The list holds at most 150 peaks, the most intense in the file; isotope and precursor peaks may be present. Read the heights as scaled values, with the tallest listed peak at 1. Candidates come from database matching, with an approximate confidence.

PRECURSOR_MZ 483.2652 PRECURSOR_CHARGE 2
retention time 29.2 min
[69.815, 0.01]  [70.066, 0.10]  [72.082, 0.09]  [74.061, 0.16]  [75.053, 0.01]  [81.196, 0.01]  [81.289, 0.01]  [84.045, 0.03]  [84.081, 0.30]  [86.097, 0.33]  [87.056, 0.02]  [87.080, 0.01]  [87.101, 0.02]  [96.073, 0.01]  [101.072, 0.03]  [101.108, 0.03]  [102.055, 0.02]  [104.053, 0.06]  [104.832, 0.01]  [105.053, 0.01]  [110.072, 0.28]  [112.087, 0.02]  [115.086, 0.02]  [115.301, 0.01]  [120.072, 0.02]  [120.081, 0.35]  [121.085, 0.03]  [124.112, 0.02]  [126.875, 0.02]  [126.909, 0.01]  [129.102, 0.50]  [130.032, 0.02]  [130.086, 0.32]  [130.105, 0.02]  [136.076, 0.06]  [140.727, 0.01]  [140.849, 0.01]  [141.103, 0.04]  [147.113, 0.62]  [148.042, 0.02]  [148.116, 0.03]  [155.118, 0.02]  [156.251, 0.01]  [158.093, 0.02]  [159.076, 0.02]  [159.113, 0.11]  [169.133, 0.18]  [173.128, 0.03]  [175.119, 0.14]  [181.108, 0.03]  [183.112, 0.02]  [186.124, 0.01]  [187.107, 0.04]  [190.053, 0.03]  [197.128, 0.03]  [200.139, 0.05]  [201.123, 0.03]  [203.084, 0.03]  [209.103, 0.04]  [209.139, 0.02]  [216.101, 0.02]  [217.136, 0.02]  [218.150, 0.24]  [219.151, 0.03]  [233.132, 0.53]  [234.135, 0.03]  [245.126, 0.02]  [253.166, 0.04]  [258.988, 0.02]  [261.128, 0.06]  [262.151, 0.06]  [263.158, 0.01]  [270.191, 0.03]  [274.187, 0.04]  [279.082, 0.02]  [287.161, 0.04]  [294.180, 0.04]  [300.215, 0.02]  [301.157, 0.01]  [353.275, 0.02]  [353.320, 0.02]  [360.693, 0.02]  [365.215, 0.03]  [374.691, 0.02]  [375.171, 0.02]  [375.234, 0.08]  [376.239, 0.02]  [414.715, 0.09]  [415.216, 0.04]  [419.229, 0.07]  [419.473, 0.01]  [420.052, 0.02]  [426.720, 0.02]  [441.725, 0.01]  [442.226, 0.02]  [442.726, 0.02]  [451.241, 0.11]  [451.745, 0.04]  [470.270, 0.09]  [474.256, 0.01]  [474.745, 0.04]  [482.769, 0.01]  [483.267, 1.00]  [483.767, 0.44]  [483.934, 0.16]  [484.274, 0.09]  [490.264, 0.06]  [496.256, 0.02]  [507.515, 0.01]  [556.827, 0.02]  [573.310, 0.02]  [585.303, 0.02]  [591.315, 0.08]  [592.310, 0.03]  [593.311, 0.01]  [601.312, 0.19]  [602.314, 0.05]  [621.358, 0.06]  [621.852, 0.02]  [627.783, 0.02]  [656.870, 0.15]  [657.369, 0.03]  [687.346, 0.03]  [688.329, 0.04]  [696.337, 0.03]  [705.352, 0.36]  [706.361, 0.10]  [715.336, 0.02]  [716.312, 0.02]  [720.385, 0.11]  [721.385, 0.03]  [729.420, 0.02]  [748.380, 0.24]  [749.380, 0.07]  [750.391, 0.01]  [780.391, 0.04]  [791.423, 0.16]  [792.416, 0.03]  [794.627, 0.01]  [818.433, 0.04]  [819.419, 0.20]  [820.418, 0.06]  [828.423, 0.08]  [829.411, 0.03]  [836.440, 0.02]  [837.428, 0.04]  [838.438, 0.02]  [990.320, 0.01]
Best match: IRAEMFAK - confident
Calculated mass: 964.5164 Da
Precursor mass error: -0.6 ppm
Source protein: Protein HEXIM1 (HEXIM1, O94992)
Position in protein: 189-196
Species: Homo sapiens
Explained peaks:
| m/z | ion |
|---|---|
| 84.045 | immonium E-H2O |
| 84.081 | immonium K-NH3 |
| 86.097 | immonium L/I |
| 87.101 | immonium L/I isotope |
| 101.108 | immonium K |
| 102.055 | immonium E |
| 104.053 | immonium M |
| 112.087 | immonium R-NH3 |
| 120.081 | immonium F |
| 121.085 | immonium F isotope |
| 129.102 | y1-H2O |
| 130.086 | y1-NH3 |
| 130.105 | y1-H2O isotope |
| 147.113 | y1 |
| 148.116 | y1 isotope |
| 200.139 | y2-H2O |
| 201.123 | y2-NH3 |
| 218.150 | y2 |
| 219.151 | y2 isotope |
| 253.166 | b2-NH3 |
| 270.191 | b2 |
| 301.157 | b5++ |
| 365.215 | y3 |
| 374.691 | b6++ |
| 426.720 | y7++ |
| 470.270 | b4 |
| 474.256 | precursor-H2O++ |
| 474.745 | precursor-NH3++ |
| 483.267 | precursor++ |
| 483.767 | precursor++ isotope |
| 484.274 | precursor++ 2nd isotope |
| 496.256 | y4 |
| 601.312 | b5 |
| 602.314 | b5 isotope |
| 696.337 | y6 |
| 720.385 | a6 |
| 721.385 | a6 isotope |
| 748.380 | b6 |
| 749.380 | b6 isotope |
| 791.423 | a7 |
| 819.419 | b7 |
| 820.418 | b7 isotope |
Likely co-fragmented peptide: M(ox)INTDLSR (2+, m/z 483.24): y1 175.119, b2 261.128, y2 262.151, b3 375.171, y3 375.234, y4 490.264, y6 705.352, y7 818.433

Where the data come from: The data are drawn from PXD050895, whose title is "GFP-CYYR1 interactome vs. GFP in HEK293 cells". organism=Homo sapiens. Experimental condition: strain: HEK293; material: cell lysate; extract: GFP-Trap affinity pull-down. enzyme=trypsin. The instrument was Q Exactive HF-X, and the fragmentation method was HCD.